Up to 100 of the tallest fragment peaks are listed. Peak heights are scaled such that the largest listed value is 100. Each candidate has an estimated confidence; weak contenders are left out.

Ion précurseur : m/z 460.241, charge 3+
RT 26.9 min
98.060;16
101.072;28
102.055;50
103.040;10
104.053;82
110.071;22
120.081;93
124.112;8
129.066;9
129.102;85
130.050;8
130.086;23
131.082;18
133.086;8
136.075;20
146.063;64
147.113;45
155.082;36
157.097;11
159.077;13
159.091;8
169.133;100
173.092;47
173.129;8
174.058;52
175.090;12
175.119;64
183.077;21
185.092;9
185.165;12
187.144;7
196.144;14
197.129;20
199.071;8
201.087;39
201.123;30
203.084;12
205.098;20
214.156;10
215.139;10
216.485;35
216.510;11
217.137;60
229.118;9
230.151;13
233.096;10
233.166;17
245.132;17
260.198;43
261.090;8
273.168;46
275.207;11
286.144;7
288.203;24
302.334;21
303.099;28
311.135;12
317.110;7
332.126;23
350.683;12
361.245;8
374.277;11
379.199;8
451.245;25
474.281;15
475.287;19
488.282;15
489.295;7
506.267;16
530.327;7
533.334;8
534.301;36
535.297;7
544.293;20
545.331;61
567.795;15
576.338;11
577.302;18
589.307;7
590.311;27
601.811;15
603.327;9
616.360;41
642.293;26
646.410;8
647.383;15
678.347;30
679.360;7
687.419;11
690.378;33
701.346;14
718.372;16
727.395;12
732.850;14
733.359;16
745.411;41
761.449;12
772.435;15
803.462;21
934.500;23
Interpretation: LMAEMINSDVKK
Probability correct: 0.99
Formula: C58H103N15O19S2 | Calculated mass: 1377.6996 Da | Observed mass: 1377.701 Da | Order taken from the database: L1-M2, A3-E4, S8-D9
Assigned peaks: {"102.055": "imm E", "104.053": "imm M", "129.102": "y1-H2O", "130.086": "y1-NH3", "147.113": "y1", "217.137": "a2", "245.132": "b2", "275.207": "y2", "374.277": "y3", "567.795": "y10²⁺", "576.338": "y5", "690.378": "y6", "803.462": "y7", "934.500": "y8"}

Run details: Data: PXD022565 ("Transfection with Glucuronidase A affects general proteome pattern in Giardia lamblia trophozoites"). The sample is from Giardia duodenalis assemblage B. Trophozoite pellets lysed in 8 M urea, reduced, alkylated, acetone precipitated, trypsin digested; 500 ng injected in triplicate on EASY-nLC 1000 C18 60 min gradient, Q Exactive HF, top-15 data-dependent acquisition. Recorded for this sample: strain: WBC6; material: trophozoites; genotype: wild type (untransfected); medium: modified TYI-S-33. Enzyme: trypsin. Spectra were acquired by HCD fragmentation; the instrument was Q Exactive HF.